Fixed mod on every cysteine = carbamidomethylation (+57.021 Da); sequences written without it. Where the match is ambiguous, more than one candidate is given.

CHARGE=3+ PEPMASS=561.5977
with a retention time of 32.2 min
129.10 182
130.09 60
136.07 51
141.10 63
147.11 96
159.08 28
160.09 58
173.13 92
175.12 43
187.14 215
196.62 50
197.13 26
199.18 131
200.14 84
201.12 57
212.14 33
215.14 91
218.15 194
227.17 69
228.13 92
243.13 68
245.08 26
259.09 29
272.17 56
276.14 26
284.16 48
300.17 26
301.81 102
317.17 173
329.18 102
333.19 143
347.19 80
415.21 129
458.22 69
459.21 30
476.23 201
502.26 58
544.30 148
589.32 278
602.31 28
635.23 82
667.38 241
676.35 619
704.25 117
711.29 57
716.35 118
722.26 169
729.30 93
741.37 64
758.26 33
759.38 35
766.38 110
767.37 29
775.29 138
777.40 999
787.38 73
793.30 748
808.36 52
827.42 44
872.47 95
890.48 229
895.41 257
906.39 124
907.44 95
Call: M(ox)KDEDSALTSLEEAK
Estimated confidence: 0.99
Modified residues: oxidation on M1; Molecular formula: C68H115N17O30S; Theoretical neutral mass: 1681.7716 Da; Precursor mass error: -0.2 ppm; Intensity explained: 66%; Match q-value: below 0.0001; Source protein: peptidylprolyl isomerase (SMACR_06278, A0A8S9A301); Protein's organism: Sordaria macrospora; Observed mass: 1681.771 Da; Residues the ladder does not order: M1-K2, D3-D5
Fragment annotation: 147.11 y1; 218.15 y2; 347.19 y3; 476.23 y4; 589.32 y5; 676.35 y6; 777.40 y7; 890.48 y8; 276.14 b2; 635.23 b5; 722.26 b6; 793.30 b7; 906.39 b8; 129.10 y1-18; 130.09 y1-17; 200.14 y2-18; 201.12 y2-17; 329.18 y3-18; 458.22 y4-18; 459.21 y4-17; 872.47 y8-18; 212.14 b2-64; 704.25 b6-18; 729.30 b7-64; 775.29 b7-18; 159.08 int. SA; 187.14 int. LT-28; 197.13 int. LT-18; 215.14 int. LT; 243.13 int. LE; 245.08 int. DE; 259.09 int. EE

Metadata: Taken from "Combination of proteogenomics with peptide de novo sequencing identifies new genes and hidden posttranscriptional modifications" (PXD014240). Biological source: Sordaria macrospora. Sample details: strain: R19027 (wild type); genotype: wild type; genome: PRJNA391581; material: mycelium; time: 7 days; medium: BMM liquid medium; method: trypsin digestion, pH 8. Digestion of the proteins employed trypsin.